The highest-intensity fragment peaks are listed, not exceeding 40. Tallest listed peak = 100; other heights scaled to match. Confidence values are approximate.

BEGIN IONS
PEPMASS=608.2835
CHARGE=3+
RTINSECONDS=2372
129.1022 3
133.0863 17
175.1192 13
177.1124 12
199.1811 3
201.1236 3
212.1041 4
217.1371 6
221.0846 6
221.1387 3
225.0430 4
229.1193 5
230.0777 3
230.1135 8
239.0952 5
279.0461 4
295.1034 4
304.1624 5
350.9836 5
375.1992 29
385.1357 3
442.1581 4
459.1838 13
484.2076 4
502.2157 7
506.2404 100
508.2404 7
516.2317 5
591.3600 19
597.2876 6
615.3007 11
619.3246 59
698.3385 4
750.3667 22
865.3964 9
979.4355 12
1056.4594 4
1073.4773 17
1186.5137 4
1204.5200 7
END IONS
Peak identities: 175.1192 -> y1, 304.1624 -> y2, 375.1992 -> y3, 506.2404 -> y4, 619.3246 -> y5, 750.3667 -> y6, 865.3964 -> y7, 979.4355 -> y8, 229.1193 -> b2, 516.2317 -> b5, 615.3007 -> b6, 1073.4773 -> b10, 1204.5200 -> b11, 597.2876 -> b6-H2O, 698.3385 -> b7-H2O, 1056.4594 -> b10-NH3, 1186.5137 -> b11-H2O, 201.1236 -> a2, 212.1041 -> internal TQ-H2O, 230.0777 -> internal ND, 230.1135 -> internal TQ, 459.1838 -> internal TQND
Candidates, best first:
  IN[Deamidated]GTEVTQNDMIMAER, firm, 99%
Formula: C73H123N21O29S2 | Monoisotopic mass: 1821.8237 Da | Backbone bonds with an ion: 11 of 15 | Source protein: Leucine-rich repeat-containing protein 49 (LRRC49, Q8IUZ0) | Position in protein: 527-542 | Order taken from the database: I1-N2, G3-E5, T7-Q8

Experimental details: Origin (species): Homo sapiens. Digest: trypsin. MS/MS fragmentation: HCD.